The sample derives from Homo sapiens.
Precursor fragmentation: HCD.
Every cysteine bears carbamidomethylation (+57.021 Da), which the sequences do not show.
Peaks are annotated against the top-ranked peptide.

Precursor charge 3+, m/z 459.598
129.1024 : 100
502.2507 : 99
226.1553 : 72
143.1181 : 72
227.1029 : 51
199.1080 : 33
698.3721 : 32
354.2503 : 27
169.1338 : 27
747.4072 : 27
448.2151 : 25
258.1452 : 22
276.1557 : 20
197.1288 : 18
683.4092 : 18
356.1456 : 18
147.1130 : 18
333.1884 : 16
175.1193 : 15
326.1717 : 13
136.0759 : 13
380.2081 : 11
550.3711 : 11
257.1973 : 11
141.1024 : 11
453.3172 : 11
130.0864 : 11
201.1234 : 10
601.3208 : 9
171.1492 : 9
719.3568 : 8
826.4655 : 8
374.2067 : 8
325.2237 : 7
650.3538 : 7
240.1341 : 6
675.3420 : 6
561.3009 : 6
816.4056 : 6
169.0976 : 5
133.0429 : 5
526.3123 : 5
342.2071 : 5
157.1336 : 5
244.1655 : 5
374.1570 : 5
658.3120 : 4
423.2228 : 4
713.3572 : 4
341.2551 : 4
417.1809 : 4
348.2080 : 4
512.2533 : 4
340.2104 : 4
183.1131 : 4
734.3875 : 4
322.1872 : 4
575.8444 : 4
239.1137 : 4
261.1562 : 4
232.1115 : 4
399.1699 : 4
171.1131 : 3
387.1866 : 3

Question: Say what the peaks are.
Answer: y1-18 at 129.1024, y1-17 at 130.0864, y1 at 147.1130, a2 at 199.1080, b2 at 227.1029, y2-18 at 258.1452, y2 at 276.1557, int(VPK) at 325.2237, b3 at 326.1717, b6^2 at 340.2104, int(PKK) at 354.2503, int(PEE) at 356.1456, y3-18 at 387.1866, b4 at 423.2228, int(VPKK) at 453.3172, y4 at 502.2507, y9^2 at 526.3123, int(PKKPV) at 550.3711, y10^2 at 575.8444, y5 at 601.3208, y6 at 698.3721, y7 at 826.4655

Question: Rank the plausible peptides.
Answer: PEVPKKPVPEEK - near certain

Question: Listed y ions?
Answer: y1, y2, y4, y5, y6, y7, y9 and y10.

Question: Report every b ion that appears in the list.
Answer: b2, b3, b4 and b6.

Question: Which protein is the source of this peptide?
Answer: Titin (TTN, Q8WZ42), residues 10244 to 10255.